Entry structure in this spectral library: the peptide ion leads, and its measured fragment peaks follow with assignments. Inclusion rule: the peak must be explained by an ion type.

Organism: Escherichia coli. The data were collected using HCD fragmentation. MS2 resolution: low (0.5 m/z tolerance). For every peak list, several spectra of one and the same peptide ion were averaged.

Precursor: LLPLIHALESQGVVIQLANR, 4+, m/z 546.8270
227.2[33] b2
360.2[36] y3
473.4[43] y4
549.4[17] y10++
583.4[16] y5-H2O or y16+++
601.4[100] y5
602.4[22] y5 isotope
637.1[41] b12++
714.6[52] y6
715.5[18] y6 isotope
758.4[17] b7
813.5[44] y7
814.5[16] y7 isotope
Estimated probability: 0.99